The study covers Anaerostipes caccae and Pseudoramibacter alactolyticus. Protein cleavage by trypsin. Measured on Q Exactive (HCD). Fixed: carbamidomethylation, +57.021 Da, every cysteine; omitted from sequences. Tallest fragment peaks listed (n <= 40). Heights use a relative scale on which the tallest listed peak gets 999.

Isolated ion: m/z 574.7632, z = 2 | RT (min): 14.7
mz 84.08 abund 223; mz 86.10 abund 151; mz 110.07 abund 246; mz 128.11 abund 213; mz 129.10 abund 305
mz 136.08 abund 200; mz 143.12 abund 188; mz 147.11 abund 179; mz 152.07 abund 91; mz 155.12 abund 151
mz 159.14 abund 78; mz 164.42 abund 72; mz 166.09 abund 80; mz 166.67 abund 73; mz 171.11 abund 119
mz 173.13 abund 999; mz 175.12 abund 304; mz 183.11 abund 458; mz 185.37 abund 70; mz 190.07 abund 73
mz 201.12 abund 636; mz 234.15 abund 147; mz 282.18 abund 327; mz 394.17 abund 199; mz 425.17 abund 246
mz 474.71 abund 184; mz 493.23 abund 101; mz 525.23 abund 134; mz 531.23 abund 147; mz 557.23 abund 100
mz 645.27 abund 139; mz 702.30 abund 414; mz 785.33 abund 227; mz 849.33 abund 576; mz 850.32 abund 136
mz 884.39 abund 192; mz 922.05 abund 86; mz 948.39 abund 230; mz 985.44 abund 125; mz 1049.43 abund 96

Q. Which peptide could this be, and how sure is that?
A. VTVM(+15.99)GNHCSK
ID confidence: 0.99
Alternatives: nothing close

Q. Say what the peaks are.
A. [(84.08, "imm K-NH3"), (110.07, "imm H"), (129.10, "y1-H2O"), (147.11, "y1"), (173.13, "a2"), (183.11, "b2-H2O"), (201.12, "b2"), (234.15, "y2"), (282.18, "b3-H2O"), (394.17, "y3"), (425.17, "y7++"), (474.71, "y8++"), (493.23, "y9-CH4SO++"), (525.23, "y9++"), (531.23, "y4"), (645.27, "y5"), (702.30, "y6"), (785.33, "y7-CH4SO"), (849.33, "y7"), (948.39, "y8"), (985.44, "y9-CH4SO"), (1049.43, "y9")]